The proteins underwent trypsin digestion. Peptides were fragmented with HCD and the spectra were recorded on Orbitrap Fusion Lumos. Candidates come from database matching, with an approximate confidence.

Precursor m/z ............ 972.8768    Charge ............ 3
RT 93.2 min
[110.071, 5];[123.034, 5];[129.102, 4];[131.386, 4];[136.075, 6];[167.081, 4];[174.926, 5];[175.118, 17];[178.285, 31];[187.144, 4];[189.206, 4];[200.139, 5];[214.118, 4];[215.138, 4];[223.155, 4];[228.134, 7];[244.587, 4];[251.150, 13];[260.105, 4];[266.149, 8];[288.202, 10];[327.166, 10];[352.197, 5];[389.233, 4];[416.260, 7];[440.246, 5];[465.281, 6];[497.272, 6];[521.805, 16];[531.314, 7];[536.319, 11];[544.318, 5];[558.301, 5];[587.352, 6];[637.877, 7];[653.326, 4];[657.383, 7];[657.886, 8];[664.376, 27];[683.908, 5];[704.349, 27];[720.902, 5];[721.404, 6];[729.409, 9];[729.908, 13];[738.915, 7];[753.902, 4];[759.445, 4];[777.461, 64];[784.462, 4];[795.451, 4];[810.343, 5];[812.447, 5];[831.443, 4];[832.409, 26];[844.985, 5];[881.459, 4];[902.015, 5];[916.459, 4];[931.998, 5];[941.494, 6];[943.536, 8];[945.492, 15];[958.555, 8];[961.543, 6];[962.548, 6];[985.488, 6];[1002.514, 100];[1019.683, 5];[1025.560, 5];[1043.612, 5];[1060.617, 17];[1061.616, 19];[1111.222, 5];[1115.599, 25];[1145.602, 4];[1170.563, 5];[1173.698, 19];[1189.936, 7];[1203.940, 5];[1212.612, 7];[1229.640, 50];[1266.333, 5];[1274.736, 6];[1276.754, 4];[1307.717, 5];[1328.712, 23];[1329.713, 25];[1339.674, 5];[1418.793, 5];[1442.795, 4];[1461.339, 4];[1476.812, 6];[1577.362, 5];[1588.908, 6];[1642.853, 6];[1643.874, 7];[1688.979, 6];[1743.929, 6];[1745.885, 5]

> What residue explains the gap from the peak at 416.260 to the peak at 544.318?
The separation is 128.058, consistent with glutamine (Q) at residue mass 128.059.

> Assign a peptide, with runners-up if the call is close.
HLTLAQLPSVLTGSGLVNIGLQC(cam)QQLR
Certainty: 0.99

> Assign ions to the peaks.
175.118 → y1
288.202 → y2
416.260 → y3
544.318 → y4
704.349 → y5
832.409 → y6
945.492 → y7
1002.514 → y8
1115.599 → y9
558.301 → y9^2+
1229.640 → y10
1328.712 → y11
721.404 → y12^2+
1642.853 → y15
1743.929 → y16
251.150 → b2
352.197 → b3
465.281 → b4
536.319 → b5
664.376 → b6
777.461 → b7
389.233 → b7^2+
961.543 → b9
1060.617 → b10
1173.698 → b11
587.352 → b11^2+
1274.736 → b12
637.877 → b12^2+
1418.793 → b14
1588.908 → b16
985.488 → y8-17
1212.612 → y10-17
759.445 → b7-18
943.536 → b9-18
521.805 → b10-18^2+
657.383 → b13-18^2+
729.409 → b15-18^2+
729.908 → b15-17^2+
223.155 → a2
187.144 → int LT-28
200.139 → int NI-28
214.118 → int VN
215.138 → int LT
228.134 → int NI
110.071 → imm H
657.886 → b13-18^2+ iso1
962.548 → b9 iso1
1061.616 → b10 iso1
1329.713 → y11 iso1

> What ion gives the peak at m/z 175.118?
m/z 175.118, ion y1, the last residue (R), charge 1+.

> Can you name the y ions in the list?
y1, y2, y3, y4, y5, y6, y7, y8, y9, y10, y11, y12, y15 and y16.

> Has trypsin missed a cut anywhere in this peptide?
Count: 0.